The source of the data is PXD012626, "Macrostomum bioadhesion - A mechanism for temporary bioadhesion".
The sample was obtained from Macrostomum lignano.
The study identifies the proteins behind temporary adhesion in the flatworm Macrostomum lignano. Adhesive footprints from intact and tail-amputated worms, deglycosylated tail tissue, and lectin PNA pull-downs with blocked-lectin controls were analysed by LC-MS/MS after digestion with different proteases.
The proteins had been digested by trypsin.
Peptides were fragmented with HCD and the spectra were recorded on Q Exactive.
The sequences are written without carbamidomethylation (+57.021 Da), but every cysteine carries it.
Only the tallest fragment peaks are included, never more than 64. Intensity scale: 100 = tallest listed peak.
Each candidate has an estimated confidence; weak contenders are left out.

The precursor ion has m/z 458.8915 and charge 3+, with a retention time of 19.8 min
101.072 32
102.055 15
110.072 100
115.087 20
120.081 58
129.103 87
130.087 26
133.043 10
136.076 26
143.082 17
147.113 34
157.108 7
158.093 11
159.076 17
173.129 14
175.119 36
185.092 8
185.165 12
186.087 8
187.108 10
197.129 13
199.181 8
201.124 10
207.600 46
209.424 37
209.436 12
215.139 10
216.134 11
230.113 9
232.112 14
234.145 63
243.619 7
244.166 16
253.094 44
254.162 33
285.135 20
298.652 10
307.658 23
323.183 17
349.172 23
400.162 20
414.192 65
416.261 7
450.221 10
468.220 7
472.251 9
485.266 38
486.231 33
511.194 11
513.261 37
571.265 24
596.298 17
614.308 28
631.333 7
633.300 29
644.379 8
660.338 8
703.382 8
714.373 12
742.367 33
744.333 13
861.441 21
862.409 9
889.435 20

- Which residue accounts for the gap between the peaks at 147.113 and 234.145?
  The gap amounts to 87.032; the matching residue is serine (S) at residue mass 87.032.

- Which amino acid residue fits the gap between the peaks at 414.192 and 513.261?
  Observed 99.069, residue mass 99.068, matched to valine (V).

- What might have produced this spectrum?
  RPCVTQFHDSK
Confidence: secure

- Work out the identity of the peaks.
  147.113 y1; 234.145 y2; 349.172 y3; 486.231 y4; 243.619 y4^2+; 633.300 y5; 862.409 y7; 254.162 b2; 414.192 b3; 207.600 b3^2+; 513.261 b4; 614.308 b5; 307.658 b5^2+; 742.367 b6; 889.435 b7; 571.265 b9^2+; 129.103 y1-H2O; 130.087 y1-NH3; 216.134 y2-H2O; 468.220 y4-H2O; 744.333 y6-NH3; 596.298 b5-H2O; 298.652 b5-H2O^2+; 485.266 a4; 714.373 a6; 861.441 a7; 173.129 internal-VT-CO; 201.124 internal-VT; 230.113 internal-TQ; 253.094 internal-HD; 285.135 internal-FH; 400.162 internal-FHD; 101.072 immonium Q; 110.072 immonium H; 120.081 immonium F; 133.043 immonium C(cam)

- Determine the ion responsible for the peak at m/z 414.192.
  The identity of the m/z 414.192 peak is b3: the first 3 residues (RPC), charge 1+.

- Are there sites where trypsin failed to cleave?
  Missed sites: 0.

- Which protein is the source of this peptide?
  Ribosomal_L18A domain-containing protein (A0A1I8JMU0), residues 150 to 160 (shared; other genes: 3).